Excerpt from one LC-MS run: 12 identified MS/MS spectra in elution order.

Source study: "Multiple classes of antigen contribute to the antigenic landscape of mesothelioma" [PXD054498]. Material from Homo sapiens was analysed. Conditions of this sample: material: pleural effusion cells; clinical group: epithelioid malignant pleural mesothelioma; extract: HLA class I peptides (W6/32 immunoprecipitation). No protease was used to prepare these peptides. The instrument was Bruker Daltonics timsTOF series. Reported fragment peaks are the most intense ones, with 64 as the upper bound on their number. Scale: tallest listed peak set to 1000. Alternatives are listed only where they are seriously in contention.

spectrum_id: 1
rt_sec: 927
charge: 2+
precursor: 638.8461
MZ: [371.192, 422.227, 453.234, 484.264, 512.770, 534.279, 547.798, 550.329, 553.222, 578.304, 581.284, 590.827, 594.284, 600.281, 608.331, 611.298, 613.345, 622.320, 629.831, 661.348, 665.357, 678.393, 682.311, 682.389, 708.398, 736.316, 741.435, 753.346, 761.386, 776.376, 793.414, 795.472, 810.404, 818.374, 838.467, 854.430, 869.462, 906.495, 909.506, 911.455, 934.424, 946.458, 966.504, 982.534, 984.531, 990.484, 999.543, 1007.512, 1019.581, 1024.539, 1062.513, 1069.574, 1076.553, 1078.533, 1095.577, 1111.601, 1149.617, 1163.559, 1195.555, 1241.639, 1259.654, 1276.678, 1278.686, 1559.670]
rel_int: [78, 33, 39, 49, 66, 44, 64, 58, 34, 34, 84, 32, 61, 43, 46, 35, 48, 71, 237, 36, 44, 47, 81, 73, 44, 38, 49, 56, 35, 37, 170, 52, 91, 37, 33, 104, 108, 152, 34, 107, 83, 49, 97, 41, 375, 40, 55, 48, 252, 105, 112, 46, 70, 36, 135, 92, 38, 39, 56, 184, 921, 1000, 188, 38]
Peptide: QELLDQKKQF (99%)
Peak labels: b3+ 371.192, b9-NH3++ 547.798, y4+ 550.329, b5-H2O+ 581.284, precursor-H2O++ 629.831, y5+ 678.393, y6+ 793.414, y7+ 906.495, y8+ 1019.581, b9+ 1111.601, precursor+ 1276.678
Likely interfering peptide: ITKPQNLNDAY (2+, m/z 638.83): b6+ 682.389, b7+ 795.472, b8+ 909.506, y8+ 934.424, b9+ 1024.539, y9+ 1062.513, b10+ 1095.577, y10+ 1163.559

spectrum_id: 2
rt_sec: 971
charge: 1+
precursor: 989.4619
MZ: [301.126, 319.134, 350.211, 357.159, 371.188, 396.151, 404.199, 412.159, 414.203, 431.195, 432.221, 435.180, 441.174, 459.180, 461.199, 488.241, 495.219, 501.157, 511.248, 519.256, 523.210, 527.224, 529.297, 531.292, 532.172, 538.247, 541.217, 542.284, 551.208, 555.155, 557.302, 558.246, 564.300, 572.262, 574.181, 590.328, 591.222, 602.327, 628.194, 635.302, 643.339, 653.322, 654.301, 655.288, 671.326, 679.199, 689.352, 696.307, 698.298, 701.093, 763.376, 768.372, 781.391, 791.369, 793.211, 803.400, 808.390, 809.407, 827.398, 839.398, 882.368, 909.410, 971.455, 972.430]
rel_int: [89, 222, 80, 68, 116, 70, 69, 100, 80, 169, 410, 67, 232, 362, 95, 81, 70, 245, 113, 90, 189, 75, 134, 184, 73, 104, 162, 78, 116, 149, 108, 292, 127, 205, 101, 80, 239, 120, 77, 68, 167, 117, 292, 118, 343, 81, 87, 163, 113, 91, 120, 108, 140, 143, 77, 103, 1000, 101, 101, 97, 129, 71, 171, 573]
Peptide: GENSAVLHY (99%)
Peak labels: y2-H2O+ 301.126, y2+ 319.134, internal VLH 350.211, y3+ 432.221, b5-H2O+ 441.174, b5+ 459.180, y4+ 531.292, b6-NH3+ 541.217, b6+ 558.246, y5+ 602.327, a7+ 643.339, b7-H2O+ 653.322, b7-NH3+ 654.301, b7+ 671.326, y6+ 689.352, b8-NH3+ 791.369, y7+ 803.400, b8+ 808.390, b8+ isotope 809.407, precursor-H2O+ 971.455, precursor-NH3+ 972.430

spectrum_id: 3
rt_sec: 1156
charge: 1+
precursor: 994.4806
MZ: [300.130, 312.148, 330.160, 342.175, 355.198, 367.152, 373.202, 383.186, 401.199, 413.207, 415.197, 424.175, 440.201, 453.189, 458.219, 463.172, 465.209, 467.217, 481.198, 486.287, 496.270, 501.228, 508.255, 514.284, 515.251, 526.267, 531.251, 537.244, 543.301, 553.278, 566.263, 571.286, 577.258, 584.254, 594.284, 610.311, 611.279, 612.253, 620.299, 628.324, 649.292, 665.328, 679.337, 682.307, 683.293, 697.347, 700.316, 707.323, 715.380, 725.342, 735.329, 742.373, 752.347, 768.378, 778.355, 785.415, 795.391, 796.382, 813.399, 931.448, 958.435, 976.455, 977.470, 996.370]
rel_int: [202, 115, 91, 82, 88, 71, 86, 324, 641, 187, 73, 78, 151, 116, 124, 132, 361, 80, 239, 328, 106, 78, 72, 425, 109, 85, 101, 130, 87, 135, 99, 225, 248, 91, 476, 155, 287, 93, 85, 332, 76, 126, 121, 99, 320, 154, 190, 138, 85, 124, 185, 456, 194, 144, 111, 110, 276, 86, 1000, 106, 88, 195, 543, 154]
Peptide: IESAIGGNAY (99%)
Peak labels: internal GGNA 300.130, b3+ 330.160, internal IGGN 342.175, y3+ 367.152, a4+ 373.202, b4+ 401.199, y4+ 424.175, y5+ 481.198, a5+ 486.287, b5-H2O+ 496.270, b5+ 514.284, a6+ 543.301, b6-H2O+ 553.278, b6+ 571.286, y6-NH3+ 577.258, y6+ 594.284, b7-H2O+ 610.311, b7+ 628.324, y7+ 665.328, b8-NH3+ 725.342, y8-NH3+ 735.329, b8+ 742.373, y8+ 752.347, a9+ 785.415, b9-H2O+ 795.391, b9-NH3+ 796.382, b9+ 813.399, precursor-H2O+ 976.455, precursor-NH3+ 977.470

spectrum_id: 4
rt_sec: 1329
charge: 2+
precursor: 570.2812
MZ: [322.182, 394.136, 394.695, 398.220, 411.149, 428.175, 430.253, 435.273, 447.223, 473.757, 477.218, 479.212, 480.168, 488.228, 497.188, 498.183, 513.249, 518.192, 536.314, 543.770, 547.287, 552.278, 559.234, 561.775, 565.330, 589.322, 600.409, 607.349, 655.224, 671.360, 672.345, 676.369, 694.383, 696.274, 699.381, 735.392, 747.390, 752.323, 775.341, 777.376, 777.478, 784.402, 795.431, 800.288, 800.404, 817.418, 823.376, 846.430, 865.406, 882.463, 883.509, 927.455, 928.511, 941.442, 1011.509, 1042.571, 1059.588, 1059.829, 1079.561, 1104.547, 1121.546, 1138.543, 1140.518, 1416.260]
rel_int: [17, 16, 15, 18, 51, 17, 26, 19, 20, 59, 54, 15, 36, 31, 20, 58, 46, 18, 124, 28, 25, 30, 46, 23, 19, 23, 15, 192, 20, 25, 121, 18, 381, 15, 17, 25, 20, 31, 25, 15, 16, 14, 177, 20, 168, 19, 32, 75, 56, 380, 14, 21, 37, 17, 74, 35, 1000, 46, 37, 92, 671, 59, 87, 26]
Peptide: QESTSATLRF (99%)
Peak labels: y2+ 322.182, y7++ 398.220, b4-H2O+ 428.175, y3+ 435.273, y4+ 536.314, precursor-NH3++ 561.775, y5+ 607.349, y6-H2O+ 676.369, y6+ 694.383, y7+ 795.431, y8+ 882.463, y9+ 1011.509

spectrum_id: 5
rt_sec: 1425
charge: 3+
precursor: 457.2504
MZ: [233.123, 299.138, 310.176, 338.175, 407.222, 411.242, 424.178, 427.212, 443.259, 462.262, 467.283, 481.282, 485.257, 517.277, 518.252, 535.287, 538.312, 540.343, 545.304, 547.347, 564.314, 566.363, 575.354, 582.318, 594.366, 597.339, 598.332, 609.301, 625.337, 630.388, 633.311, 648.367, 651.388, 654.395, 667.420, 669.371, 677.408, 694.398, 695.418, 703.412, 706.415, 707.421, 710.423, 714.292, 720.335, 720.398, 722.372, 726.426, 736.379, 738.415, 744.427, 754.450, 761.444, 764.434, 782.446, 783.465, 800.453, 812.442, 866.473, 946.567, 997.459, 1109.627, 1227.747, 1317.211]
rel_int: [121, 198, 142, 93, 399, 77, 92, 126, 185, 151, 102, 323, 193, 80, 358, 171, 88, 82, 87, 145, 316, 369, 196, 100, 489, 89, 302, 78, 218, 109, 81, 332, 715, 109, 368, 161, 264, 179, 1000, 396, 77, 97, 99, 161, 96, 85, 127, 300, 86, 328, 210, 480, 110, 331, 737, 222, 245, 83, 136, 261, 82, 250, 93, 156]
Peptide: PYYGKLLQPKY (99%)
Peak labels: a2+ 233.123, y2+ 310.176, y3+ 407.222, b3+ 424.178, y4-H2O+ 517.277, y4-NH3+ 518.252, y4+ 535.287, b5+ 609.301, y5+ 648.367, b6+ 722.372, y6-NH3+ 744.427, y6+ 761.444, y8+ 946.567, y9+ 1109.627

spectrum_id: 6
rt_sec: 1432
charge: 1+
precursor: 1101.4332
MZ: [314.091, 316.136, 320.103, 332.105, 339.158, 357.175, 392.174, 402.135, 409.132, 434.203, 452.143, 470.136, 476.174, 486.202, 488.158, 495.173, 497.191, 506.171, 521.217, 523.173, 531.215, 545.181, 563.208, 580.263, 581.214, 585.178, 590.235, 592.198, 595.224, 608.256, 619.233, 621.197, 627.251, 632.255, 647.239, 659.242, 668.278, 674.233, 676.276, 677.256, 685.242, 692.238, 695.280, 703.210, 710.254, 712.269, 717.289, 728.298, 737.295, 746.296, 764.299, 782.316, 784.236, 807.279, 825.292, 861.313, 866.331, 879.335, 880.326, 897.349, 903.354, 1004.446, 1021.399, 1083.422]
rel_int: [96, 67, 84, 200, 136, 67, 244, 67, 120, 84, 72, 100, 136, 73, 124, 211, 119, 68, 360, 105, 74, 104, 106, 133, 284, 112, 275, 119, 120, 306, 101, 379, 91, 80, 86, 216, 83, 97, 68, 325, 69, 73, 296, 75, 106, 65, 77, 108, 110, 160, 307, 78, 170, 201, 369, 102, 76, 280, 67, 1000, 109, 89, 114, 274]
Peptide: LYDESSSDW (99%)
Peak labels: internal DES-H2O 314.091, internal DES 332.105, b3+ 392.174, y4-H2O+ 476.174, internal YDES 495.173, b4+ 521.217, y5-H2O+ 563.208, a5+ 580.263, y5+ 581.214, b5-H2O+ 590.235, b5+ 608.256, b6-H2O+ 677.256, y6-H2O+ 692.238, b6+ 695.280, y6+ 710.254, b7-H2O+ 764.299, b7+ 782.316, y7-H2O+ 807.279, y7+ 825.292, b8-H2O+ 879.335, b8-H2O+ isotope 880.326, b8+ 897.349, precursor-H2O+ 1083.422

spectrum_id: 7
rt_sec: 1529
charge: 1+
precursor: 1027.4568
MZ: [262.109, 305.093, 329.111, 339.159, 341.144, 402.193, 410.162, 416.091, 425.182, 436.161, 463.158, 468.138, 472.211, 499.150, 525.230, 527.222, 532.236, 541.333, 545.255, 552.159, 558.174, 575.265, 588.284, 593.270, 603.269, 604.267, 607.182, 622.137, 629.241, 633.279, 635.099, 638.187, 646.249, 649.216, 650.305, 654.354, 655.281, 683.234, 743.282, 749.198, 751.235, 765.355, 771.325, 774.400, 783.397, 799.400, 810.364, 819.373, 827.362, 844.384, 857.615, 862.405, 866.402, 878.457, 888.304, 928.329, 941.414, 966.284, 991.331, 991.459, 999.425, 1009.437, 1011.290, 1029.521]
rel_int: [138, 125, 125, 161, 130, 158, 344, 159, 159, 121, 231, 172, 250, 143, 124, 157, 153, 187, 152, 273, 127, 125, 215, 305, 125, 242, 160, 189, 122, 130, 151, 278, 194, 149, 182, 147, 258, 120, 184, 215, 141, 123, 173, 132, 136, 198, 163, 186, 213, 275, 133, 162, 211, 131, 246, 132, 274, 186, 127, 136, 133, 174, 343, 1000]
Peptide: YVDGPASTAF (90%)
Peak labels: y4+ 425.182, b5+ 532.236, y6-H2O+ 575.265, y6+ 593.270, b6+ 603.269, y7+ 650.305, y8+ 765.355, b9-H2O+ 844.384, b9+ 862.405, precursor-H2O+ 1009.437

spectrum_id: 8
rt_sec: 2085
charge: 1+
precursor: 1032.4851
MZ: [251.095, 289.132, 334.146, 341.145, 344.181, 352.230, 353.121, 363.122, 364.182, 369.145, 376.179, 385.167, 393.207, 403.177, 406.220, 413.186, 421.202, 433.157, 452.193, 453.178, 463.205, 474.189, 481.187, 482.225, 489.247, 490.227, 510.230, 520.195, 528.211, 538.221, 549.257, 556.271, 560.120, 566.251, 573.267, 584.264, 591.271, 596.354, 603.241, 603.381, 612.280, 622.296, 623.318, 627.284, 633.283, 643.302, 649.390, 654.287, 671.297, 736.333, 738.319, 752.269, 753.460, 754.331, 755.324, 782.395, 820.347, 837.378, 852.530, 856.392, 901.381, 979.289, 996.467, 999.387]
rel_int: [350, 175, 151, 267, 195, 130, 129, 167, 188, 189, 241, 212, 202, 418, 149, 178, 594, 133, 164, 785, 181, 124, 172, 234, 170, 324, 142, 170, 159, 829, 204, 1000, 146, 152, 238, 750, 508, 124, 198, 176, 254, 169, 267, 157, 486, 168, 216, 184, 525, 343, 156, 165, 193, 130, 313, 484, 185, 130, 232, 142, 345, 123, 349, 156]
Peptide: SYLGYSTEL (99%)
Peak labels: y3-H2O+ 344.181, b3+ 364.182, a4+ 393.207, b4+ 421.202, internal YSTE 481.187, a5+ 556.271, b5-H2O+ 566.251, b5+ 584.264, y5+ 612.280, a6+ 643.302, b6+ 671.297, b7-H2O+ 754.331, b8+ 901.381

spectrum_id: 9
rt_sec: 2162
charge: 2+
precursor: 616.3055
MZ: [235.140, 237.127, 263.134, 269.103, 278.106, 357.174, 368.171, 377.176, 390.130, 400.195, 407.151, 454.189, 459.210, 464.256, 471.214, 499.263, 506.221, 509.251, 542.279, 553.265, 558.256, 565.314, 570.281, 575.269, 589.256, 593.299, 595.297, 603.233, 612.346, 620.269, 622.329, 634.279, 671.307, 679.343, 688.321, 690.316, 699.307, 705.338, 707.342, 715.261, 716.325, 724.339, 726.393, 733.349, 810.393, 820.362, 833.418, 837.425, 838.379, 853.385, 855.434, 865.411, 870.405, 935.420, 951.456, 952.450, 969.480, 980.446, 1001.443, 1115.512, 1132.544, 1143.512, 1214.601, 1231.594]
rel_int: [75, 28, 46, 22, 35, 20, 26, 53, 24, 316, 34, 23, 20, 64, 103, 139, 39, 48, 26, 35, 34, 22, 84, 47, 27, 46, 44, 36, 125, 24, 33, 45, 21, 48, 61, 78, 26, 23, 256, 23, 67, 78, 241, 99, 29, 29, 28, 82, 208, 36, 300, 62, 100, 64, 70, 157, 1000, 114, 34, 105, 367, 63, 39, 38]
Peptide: VYNENLVHMI (99%)
Peak labels: a2+ 235.140, b2+ 263.134, internal HM 269.103, internal ENL 357.174, internal VHM 368.171, b3+ 377.176, y3+ 400.195, internal YNE 407.151, internal NLVH 464.256, internal NENL 471.214, y4+ 499.263, b4+ 506.221, y9-NH3++ 558.256, b5-NH3+ 603.233, y5+ 612.346, b5+ 620.269, b6-NH3+ 716.325, y6+ 726.393, b6+ 733.349, y7-H2O+ 837.425, y7-NH3+ 838.379, y7+ 855.434, b8-H2O+ 951.456, b8-NH3+ 952.450, b8+ 969.480, y9-NH3+ 1115.512, y9+ 1132.544, precursor+ 1231.594

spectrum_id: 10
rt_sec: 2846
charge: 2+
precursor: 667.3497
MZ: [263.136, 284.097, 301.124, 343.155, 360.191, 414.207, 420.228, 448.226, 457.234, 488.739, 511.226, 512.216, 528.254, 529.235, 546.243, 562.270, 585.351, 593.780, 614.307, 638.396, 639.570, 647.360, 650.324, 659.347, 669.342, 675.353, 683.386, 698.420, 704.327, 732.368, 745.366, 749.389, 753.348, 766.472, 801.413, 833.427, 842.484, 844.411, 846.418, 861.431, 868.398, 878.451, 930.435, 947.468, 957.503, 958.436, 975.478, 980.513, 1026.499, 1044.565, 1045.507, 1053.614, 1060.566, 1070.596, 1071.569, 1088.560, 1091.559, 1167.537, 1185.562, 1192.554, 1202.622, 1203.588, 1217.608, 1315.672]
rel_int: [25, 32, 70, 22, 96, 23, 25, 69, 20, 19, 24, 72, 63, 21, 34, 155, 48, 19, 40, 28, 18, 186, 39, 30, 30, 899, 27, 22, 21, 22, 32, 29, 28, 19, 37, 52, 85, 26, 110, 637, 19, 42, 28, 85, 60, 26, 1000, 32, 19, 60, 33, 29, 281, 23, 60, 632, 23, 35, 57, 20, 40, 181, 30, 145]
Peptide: RYQNIWNINL (99%)
Peak labels: internal WN 301.124, internal NIW 414.207, a3+ 420.228, b3+ 448.226, internal NIWN 528.254, b4+ 562.270, a5+ 647.360, y5+ 659.347, b5+ 675.353, a6+ 833.427, b6-NH3+ 844.411, b6+ 861.431, a7+ 947.468, b7+ 975.478, a8+ 1060.566, b8+ 1088.560, b9-NH3+ 1185.562

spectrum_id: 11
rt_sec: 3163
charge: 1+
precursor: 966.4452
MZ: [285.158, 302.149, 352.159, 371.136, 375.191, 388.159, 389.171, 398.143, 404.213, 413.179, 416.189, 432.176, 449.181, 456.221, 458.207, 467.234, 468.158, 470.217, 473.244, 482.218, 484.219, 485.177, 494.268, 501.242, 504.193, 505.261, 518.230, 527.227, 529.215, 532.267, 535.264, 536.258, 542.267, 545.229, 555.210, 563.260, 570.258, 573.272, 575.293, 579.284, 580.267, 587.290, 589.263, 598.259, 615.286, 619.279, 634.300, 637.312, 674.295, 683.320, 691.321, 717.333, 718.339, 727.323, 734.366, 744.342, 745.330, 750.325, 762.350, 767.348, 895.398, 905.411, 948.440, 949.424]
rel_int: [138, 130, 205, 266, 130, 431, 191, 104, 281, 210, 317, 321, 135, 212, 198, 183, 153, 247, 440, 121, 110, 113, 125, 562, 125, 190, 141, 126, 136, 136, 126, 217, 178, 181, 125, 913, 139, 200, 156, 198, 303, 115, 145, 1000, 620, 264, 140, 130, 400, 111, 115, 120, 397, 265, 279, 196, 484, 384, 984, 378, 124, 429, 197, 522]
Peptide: AQMGLNFW (99%)
Peak labels: internal MGL 302.149, y2+ 352.159, b4-NH3+ 371.136, internal LNF 375.191, b4+ 388.159, internal MGLN 416.189, a5+ 473.244, b5-NH3+ 484.219, b5+ 501.242, y4+ 579.284, a6+ 587.290, b6-NH3+ 598.259, b6+ 615.286, y5-NH3+ 619.279, b7-H2O+ 744.342, b7-NH3+ 745.330, y6-NH3+ 750.325, b7+ 762.350, y6+ 767.348, y7+ 895.398

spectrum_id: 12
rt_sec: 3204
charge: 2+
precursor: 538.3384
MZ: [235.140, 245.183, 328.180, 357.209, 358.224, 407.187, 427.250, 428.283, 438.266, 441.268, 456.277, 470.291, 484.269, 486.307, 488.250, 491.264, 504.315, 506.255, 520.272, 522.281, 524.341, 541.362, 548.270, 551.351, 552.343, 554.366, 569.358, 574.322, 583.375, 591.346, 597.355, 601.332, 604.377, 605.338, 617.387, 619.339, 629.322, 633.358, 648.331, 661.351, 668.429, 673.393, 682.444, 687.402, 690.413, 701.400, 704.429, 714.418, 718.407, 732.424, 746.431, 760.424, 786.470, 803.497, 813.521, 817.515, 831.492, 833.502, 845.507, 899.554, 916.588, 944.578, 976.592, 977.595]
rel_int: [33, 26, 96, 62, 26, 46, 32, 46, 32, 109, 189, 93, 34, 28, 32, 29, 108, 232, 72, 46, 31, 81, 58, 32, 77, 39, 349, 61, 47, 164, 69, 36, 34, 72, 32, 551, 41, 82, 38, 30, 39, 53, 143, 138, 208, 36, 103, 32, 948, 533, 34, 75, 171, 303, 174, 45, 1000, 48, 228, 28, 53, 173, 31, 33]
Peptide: VYKDLVLLL (98%)
Peak labels: a2+ 235.140, y2+ 245.183, internal DLV 328.180, internal KDL 357.209, internal YKD 407.187, internal DLVL 441.268, internal KDLV 456.277, b4-H2O+ 488.250, b4+ 506.255, internal YKDL 520.272, a5+ 591.346, b5-H2O+ 601.332, b5+ 619.339, a6+ 690.413, b6+ 718.407, a7+ 803.497, y7+ 813.521, b7+ 831.492, a8+ 916.588, b8+ 944.578, y8+ 976.592, y8+ isotope 977.595